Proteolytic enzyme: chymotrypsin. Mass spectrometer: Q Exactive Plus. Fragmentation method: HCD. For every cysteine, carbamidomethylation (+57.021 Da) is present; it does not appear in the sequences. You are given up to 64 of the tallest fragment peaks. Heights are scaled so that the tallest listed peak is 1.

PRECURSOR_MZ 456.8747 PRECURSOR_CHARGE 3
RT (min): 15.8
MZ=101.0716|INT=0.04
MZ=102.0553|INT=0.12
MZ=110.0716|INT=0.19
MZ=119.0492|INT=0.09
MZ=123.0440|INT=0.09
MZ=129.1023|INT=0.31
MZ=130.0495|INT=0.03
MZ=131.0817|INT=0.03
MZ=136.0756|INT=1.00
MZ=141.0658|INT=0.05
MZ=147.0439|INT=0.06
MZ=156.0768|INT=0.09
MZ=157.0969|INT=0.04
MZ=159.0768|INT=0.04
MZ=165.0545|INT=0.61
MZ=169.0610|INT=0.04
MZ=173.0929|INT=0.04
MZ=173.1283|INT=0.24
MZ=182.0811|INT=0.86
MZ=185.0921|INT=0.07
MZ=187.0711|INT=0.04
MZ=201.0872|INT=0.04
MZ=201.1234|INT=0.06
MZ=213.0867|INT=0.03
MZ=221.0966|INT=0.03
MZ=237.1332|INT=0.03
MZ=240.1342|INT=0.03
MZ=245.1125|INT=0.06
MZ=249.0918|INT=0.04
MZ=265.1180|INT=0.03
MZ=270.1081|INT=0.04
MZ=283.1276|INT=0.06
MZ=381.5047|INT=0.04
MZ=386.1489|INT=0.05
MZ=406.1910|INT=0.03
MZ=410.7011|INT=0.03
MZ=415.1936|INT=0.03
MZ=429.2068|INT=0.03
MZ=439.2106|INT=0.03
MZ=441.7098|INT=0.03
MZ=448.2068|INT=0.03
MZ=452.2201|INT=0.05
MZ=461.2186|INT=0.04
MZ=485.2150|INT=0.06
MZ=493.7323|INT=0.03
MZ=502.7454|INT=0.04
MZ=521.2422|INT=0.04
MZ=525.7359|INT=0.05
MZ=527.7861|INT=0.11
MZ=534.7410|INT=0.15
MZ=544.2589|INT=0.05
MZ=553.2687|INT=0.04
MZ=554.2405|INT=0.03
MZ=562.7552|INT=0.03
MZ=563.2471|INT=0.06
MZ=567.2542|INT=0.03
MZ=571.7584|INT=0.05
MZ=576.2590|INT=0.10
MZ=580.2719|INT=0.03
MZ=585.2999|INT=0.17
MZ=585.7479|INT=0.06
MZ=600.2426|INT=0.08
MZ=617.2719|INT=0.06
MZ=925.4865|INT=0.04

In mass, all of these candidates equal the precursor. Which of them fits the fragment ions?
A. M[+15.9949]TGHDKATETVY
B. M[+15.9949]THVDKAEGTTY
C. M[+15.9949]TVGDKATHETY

The answer is B. A count of matched b and y ions gives 2 for A, 6 for B and 4 for C.

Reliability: 0.99
Fragment ions: imm. Y 136.0756; y1 182.0811; imm. H 110.0716; b10-H2O(2+) 534.7410; imm. E 102.0553; b5 600.2426; b2-CH4SO 185.0921; b4 485.2150; y2 283.1276; b3 386.1489; int GT-H2O 141.0658; b2 249.0918; int AE 201.0872; int EG-H2O 169.0610; int AE-CO 173.0929; int GT 159.0768; int EG 187.0711; int GT-CO 131.0817; a2 221.0966; int HV 237.1332; y2-H2O 265.1180